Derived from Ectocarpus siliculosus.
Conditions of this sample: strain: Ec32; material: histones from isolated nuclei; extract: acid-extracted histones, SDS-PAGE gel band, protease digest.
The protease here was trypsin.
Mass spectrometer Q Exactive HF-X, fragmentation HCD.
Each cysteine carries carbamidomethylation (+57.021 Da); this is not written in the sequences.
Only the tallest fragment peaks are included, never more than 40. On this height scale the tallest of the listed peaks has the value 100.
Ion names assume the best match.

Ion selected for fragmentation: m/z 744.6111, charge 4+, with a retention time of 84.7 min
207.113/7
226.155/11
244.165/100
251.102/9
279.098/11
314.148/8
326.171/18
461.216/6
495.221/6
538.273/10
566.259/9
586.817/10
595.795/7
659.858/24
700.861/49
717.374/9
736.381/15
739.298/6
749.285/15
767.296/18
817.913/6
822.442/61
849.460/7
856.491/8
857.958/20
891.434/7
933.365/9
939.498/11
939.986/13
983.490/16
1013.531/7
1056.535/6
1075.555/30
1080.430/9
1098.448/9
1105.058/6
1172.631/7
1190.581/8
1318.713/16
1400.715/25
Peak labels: 226.155 is y2-H2O, 244.165 is y2, 251.102 is a2, 279.098 is b2, 326.171 is int. PID, 495.221 is int. PSFY, 566.259 is int. PSFYA, 659.858 is y11++, 717.374 is y12++, 749.285 is b7-H2O, 767.296 is b7, 822.442 is y14++, 849.460 is y15-NH3++, 856.491 is y7, 857.958 is y15++, 933.365 is b9-H2O, 939.498 is y16++, 1056.535 is y18++, 1080.430 is b10-H2O, 1098.448 is b10, 1105.058 is y19++, 1318.713 is y11
Candidates:
1) YDSGTGWPSFYAPIDPEHVIERVDPK, 90%
Modified residues: none
Calculated mass: 2974.4137 Da
Bonds covered: 10 of 25
Protein match: Peptide-methionine (R)-S-oxide reductase (Esi_0075_0020, D7G6H6)
Protein positions: 160-185
Precursor neutral mass: 2974.415 Da
Residues whose order the peaks leave open: Y1-D2, S3-W7, S9-F10, P13-I14, P16-V19, I20-D24, P25-K26